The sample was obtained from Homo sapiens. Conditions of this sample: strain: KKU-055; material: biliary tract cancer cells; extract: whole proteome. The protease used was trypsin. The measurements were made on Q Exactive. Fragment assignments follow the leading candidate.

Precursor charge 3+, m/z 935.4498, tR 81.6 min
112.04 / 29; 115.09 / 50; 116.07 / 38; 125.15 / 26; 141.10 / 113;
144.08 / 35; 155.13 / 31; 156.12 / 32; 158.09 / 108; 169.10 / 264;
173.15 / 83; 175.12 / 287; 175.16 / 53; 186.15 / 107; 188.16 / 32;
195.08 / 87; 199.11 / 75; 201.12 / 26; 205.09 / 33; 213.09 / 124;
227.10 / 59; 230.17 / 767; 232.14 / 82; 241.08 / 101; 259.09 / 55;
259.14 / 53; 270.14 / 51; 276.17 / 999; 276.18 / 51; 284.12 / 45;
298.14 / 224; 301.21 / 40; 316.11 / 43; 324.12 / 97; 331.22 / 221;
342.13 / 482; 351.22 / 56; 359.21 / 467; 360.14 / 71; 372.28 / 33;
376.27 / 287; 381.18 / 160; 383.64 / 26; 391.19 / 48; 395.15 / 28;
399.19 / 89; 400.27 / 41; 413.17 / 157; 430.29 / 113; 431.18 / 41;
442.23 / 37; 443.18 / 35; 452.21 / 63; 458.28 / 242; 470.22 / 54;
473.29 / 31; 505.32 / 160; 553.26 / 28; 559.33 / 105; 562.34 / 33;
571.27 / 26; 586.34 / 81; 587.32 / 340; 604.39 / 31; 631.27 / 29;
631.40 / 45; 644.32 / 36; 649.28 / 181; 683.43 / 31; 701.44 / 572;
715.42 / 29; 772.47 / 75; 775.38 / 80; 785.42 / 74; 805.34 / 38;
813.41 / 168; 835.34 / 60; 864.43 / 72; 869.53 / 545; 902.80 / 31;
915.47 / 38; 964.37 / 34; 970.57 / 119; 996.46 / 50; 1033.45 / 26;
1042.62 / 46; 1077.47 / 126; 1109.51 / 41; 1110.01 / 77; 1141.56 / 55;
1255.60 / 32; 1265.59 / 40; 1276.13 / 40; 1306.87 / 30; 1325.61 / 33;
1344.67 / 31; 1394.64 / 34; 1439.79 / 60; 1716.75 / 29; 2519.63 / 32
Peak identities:
175.12,y1 +R
276.17,y2 +T
391.19,y3 +D
649.28,y5 +EE
835.34,y7 +AD
964.37,y8 +E
1077.47,y9 +L
775.38,y11++ +K[TMT6plex]D
996.46,y15++
1109.51,y17++ +PE
359.21,b1 +[TMT6plex]-E
458.28,b2 +V
587.32,b3 +E
813.41,b5 +PE
864.43,b11++
158.09,y1-NH3
259.14,y2-NH3
631.27,y5-H2O
331.22,a1
430.29,a2
559.33,a3
785.42,a5
316.11,internal EAD
443.18,internal PTED
715.42,internal K[TMT6plex]DLE
230.17,whole tag
1110.01,y17++ M+1
Assignment: [TMT6plex]-EVEPEPTEDK[TMT6plex]DLEADEEDTR, probability 0.99
Modifications: a TMT 6/10/11-plex tag on the N-terminus and a TMT 6/10/11-plex tag on K10; Elemental formula: C111[13C]8H188N26[15N]2O49; Intensity explained: 44%; Backbone bonds with an ion: 12 of 19; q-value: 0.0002; From protein: Eukaryotic translation initiation factor 2 subunit 2 (EIF2S2, P20042); Position in protein: 43-62; Residues whose order the peaks leave open: P4-E5, P6-D9, K10-D11, A14-D15